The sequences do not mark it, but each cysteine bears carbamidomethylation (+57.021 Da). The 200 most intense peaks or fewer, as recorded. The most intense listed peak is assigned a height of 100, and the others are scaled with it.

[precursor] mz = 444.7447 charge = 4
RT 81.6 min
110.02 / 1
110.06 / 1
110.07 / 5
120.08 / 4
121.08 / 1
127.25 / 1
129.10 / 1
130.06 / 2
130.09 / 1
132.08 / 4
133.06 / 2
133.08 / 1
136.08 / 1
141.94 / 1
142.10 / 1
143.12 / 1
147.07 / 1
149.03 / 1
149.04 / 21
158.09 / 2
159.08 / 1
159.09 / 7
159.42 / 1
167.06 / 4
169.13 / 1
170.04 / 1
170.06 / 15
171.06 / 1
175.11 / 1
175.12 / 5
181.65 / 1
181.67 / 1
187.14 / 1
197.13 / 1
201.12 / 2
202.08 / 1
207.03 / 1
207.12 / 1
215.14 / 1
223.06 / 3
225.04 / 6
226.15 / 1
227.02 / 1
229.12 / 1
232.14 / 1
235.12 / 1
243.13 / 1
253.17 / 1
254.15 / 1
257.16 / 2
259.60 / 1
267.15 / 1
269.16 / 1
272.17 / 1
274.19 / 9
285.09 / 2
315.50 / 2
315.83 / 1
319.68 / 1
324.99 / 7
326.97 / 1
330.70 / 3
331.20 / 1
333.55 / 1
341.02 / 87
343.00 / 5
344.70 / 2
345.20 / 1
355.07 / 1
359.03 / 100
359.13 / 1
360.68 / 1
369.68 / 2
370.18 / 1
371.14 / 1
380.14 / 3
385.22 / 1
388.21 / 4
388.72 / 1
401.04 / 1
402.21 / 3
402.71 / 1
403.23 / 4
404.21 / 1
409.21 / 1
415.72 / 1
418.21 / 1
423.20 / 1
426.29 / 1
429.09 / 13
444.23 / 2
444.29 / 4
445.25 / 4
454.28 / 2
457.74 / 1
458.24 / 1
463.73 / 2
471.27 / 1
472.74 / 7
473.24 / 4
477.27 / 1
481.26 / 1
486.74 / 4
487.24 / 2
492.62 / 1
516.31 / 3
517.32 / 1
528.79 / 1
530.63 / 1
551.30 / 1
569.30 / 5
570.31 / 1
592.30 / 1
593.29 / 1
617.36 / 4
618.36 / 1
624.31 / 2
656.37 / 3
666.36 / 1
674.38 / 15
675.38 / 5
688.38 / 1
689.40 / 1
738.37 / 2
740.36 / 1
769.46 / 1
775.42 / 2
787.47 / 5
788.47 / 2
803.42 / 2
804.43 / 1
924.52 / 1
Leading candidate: WDIRPSPHLGTLEVR
Match confidence: almost certain, 99%
Modified residues: none
Formula: C80H126N24O22
Monoisotopic mass: 1774.9479 Da
Precursor error: +1.0 ppm
Share of listed intensity explained: 17%
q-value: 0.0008
From protein: Putative glutamate--cysteine ligase 2 (Rv0433, P9WPK9)
Position in protein: 228-242
Measured neutral mass: 1774.950 Da
Residues the ladder does not order: D2-P7
Assigned peaks: y6 674.38; y2 274.19; immonium W 159.09; y7 787.47; immonium H 110.07; y1 175.12; y6 13C 675.38; y3 403.23; b8-NH3^2 486.74; y5 617.36; y4 516.31; y6-H2O 656.37; y7 13C 788.47; b8-NH3^2 13C 487.24; y2-NH3 257.16; y1-NH3 158.09; b6-NH3^2 369.68; y3-H2O 385.22; y14^3 530.63; b7-NH3^2 418.21; y7-H2O 769.46; b6-NH3^2 13C 370.18; y8 924.52

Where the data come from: Sample species: Mycobacterium tuberculosis H37Rv. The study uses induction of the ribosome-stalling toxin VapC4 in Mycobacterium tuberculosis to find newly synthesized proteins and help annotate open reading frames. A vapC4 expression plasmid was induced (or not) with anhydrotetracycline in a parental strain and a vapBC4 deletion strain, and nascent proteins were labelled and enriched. Proteolysis was carried out with trypsin. Data were collected on Orbitrap Eclipse.